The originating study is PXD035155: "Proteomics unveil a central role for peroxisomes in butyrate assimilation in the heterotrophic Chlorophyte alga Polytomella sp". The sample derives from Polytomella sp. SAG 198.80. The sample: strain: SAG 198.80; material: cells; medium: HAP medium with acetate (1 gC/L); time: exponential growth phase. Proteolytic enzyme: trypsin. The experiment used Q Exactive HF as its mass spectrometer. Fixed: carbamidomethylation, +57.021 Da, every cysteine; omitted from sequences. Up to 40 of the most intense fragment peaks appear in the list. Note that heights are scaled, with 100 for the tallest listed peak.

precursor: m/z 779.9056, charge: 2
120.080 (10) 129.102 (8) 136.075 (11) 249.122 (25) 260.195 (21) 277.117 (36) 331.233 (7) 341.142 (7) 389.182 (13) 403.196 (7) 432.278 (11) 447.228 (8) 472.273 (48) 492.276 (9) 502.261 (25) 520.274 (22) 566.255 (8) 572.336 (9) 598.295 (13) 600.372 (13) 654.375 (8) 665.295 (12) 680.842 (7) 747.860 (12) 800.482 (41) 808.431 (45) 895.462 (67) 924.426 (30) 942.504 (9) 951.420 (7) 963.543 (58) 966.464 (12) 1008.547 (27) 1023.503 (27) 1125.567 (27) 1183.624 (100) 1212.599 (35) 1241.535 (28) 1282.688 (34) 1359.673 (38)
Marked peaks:
260.20 → y2 +IK
472.27 → y4 +PD
600.37 → y5 +K
800.48 → y7 +SL
963.54 → y8 +Y
1183.62 → y10 +GY
1282.69 → y11 +V
277.12 → b2 +FE
129.10 → y1-H2O
249.12 → a2
492.28 → internal-YSLK
120.08 → imm. F
136.08 → imm. Y
Possible sequences:
- FEVGYYSLKPDIK [confident, 99%]
Modifications: none
Theoretical neutral mass: 1557.8079 Da
Precursor mass error: -7.2 ppm
Intensity explained: 44%
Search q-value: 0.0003
Protein: argininosuccinate synthase (PPAR00522_LOCUS6991, A0A7S0YDN8)
Residues: 169-181
Precursor neutral mass: 1557.797 Da